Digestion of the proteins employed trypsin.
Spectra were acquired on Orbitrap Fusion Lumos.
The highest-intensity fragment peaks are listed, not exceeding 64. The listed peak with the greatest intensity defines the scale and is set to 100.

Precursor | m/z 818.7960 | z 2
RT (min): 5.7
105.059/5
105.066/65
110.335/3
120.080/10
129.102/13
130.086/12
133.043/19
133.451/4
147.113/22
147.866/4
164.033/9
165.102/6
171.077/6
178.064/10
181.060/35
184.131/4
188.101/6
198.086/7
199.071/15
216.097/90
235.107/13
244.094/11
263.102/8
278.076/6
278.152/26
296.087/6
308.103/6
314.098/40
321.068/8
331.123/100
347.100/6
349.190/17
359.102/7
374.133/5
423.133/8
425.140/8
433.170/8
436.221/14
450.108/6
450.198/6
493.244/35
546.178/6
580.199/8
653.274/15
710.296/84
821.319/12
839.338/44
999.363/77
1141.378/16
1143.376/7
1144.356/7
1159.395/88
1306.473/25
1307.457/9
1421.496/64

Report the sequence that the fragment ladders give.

At charge 2+, a precursor m/z of 818.7960 gives a neutral mass of 1635.577 Da.

The y ions, taken from the C-terminus, build up from water plus a proton (19.018):
y1 147.113: +128.095 = K
y2 278.152: +131.039 = M
y3 349.190: +71.038 = A
y4 436.221: +87.031 = S
y5 493.244: +57.023 = G
y6 653.274: +160.030 = C(+57.02)
y7 710.296: +57.022 = G
y8 839.338: +129.042 = E
y9 999.363: +160.025 = C(+57.02)
y10 1159.395: +160.032 = C(+57.02)
y11 1306.473: +147.078 = F
y12 1421.496: +115.023 = D
Remaining mass between the last y ion and MH+: 215.09 = perhaps N + T, or Q + S (order unknown)

b ions: N-terminus first, starting mass one proton (1.007):
b2 216.097: +215.090 = perhaps N + T, or Q + S (order unknown)
b3 331.123: +115.026 = D
b ion 1144.356: +813.233 = an unread stretch

Together the steps give {215.090}DFC(+57.02)C(+57.02)EGC(+57.02)GSAMK, with each open stretch written as its mass.

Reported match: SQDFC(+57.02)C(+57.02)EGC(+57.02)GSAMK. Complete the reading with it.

SQ weighs 215.091, for the gap of 215.090.
Its calculated mass is 1635.579 Da, and the precursor gives 1635.577.

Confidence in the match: secure
Fragment assignments:
120.080,immonium F
129.102,y1-H2O
130.086,y1-NH3
133.043,immonium C(cam)
147.113,y1
188.101,a2
198.086,b2-H2O
199.071,b2-NH3
216.097,b2
235.107,int DF-CO
244.094,int QD
263.102,int DF
278.152,y2
314.098,b3-NH3
321.068,int C(+57.02)C(+57.02)
331.123,b3
347.100,int C(+57.02)EG
349.190,y3
423.133,int DFC(+57.02)
436.221,y4
450.108,int C(+57.02)C(+57.02)E
493.244,y5
580.199,y10++
653.274,y6
710.296,y7
821.319,y8-H2O
839.338,y8
999.363,y9
1141.378,y10-H2O
1144.356,b9
1159.395,y10
1306.473,y11
1421.496,y12